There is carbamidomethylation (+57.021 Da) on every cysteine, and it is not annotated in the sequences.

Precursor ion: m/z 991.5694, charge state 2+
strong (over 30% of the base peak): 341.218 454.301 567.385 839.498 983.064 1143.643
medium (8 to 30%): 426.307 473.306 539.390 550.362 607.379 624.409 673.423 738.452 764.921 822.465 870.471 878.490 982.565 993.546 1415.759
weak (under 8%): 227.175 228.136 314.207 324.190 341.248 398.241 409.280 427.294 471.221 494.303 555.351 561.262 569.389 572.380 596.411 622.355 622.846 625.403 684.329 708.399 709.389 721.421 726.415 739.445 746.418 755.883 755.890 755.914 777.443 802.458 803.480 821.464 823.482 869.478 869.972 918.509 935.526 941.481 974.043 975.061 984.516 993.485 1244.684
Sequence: LLNLIGNTPLMETVNLVK
Confidence: 99%
PTMs: none
Formula: C89H156N22O26S
Precursor mass error: -2.0 ppm
Bonds covered: 11 of 17
Source protein: Cysteine synthase (cysM, A0AAC9CWM6)
Residues: 6-23
Peak identities: y(4) 473.306; y(5) 572.380; y(6) 673.423; y(7) 802.458; y(10) 1143.643; y(11) 1244.684; y(11)^2 622.846; y(13) 1415.759; y(14)^2 764.921; y(15)^2 821.464; y(16)^2 878.490; b(2) 227.175; b(3) 341.218; b(4) 454.301; b(5) 567.385; b(6) 624.409; b(7) 738.452; b(8) 839.498; y(5)-17 555.351; y(14)-18^2 755.914; y(16)-18^2 869.478; y(16)-17^2 869.972; b(3)-17 324.190; b(5)-17 550.362; b(6)-17 607.379; b(7)-17 721.421; b(8)-17 822.465; a(4) 426.307; a(5) 539.390; a(6) 596.411; p-18^2 982.565; p-17^2 983.064; int LN 228.136; int NLIG 398.241; y(16)-17^2 isotope 870.471

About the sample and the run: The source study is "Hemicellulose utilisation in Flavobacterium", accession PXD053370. The sample originates from Flavobacterium sp. F52. Recorded for this sample: strain: DSM2064 (UW101); material: whole cells; medium: minimal A medium with xyloglucan. Digested with trypsin. Analysis was carried out on Orbitrap Fusion.